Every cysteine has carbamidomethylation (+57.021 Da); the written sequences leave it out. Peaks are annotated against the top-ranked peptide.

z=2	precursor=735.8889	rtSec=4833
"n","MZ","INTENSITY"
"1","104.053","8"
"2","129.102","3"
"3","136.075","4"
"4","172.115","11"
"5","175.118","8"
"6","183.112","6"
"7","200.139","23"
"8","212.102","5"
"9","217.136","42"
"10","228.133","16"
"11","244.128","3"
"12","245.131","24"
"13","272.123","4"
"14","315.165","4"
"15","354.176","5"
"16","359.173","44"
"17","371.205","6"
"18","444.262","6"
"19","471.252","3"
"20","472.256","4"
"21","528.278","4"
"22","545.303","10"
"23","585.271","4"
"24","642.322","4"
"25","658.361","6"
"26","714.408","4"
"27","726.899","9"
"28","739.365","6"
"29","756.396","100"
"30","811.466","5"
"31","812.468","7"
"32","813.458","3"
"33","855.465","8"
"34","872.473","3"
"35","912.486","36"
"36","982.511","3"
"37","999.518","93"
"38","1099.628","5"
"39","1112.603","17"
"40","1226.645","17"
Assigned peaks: 175.12 (y1 +R); 545.30 (y5); 756.40 (y7 +PN); 855.47 (y8 +V); 912.49 (y9 +G); 999.52 (y10 +S); 1112.60 (y11 +I); 1226.65 (y12 +N); 245.13 (b2 +MI); 359.17 (b3 +N); 472.26 (b4 +I); 528.28 (y5-NH3); 642.32 (y6-NH3); 739.37 (y7-NH3); 217.14 (a2); 444.26 (a4); 200.14 (internal IN-CO); 212.10 (internal PN); 228.13 (internal IN); 244.13 (internal SGV); 315.17 (internal NIS); 104.05 (imm(M))
Top hit: MINISGVPNPTATR (confident, 99%)
PTMs: none
Chemical formula: C62H107N19O20S
Calculated mass: 1469.7660 Da
Precursor error: -1.9 ppm
Bond coverage: 8 of 13
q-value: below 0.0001
Taxon: Mytilus edulis
Observed mass: 1469.763 Da

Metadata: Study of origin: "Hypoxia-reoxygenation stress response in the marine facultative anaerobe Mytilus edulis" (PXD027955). Sampled organism(s): Mytilus edulis. Sample details: material: digestive gland mitochondria; extract: phosphoprotein enrichment; treatment: hypoxia-reoxygenation (10 min anoxia, 15 min reoxygenation). Cleaved with trypsin. The mass spectrometer was Q Exactive.